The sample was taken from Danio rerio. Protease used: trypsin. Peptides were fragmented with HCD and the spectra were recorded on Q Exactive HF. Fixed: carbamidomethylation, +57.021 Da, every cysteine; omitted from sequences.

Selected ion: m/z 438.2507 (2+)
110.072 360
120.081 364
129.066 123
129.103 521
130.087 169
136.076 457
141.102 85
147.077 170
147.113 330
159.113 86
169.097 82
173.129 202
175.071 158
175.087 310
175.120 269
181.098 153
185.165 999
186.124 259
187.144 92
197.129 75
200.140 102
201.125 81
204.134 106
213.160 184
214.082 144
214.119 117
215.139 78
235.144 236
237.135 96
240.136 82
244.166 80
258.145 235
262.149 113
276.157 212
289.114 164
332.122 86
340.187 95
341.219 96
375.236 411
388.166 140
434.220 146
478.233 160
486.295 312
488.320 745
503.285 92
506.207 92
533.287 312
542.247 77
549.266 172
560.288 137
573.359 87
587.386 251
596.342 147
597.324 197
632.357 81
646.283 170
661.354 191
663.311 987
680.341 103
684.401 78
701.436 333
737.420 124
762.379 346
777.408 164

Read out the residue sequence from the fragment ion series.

The neutral mass of the precursor (m/z 438.2507, 2+) is 874.487 Da.

y series read C-terminus first; origin at water plus a proton (19.018):
y1 175.120: +156.102 = R
y2 262.149: +87.029 = S
y3 375.236: +113.087 = L/I
y4 488.320: +113.084 = L/I
y5 587.386: +99.066 = V
y6 701.436: +114.050 = N
From the last y ion to the whole peptide (MH+): 174.06 = perhaps S + S

b ladder (N-terminus first), start = proton (1.007):
b2 175.071: +174.064 = perhaps S + S
b3 289.114: +114.043 = N

Result: <174.064>NVLLSR, incomplete where a mass is shown. Leu and Ile weigh the same, so both are written L.

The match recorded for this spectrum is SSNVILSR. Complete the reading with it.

Gap 174.064 -> SS (174.064)
Total: 874.487 Da calculated, 874.487 Da from the precursor.

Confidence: 0.99
Annotation: 147.077 = a2, 175.071 = b2, 175.120 = y1, 262.149 = y2, 289.114 = b3, 375.236 = y3, 488.320 = y4, 587.386 = y5, 596.342 = b6-H2O, 597.324 = b6-NH3, 684.401 = y6-NH3, 701.436 = y6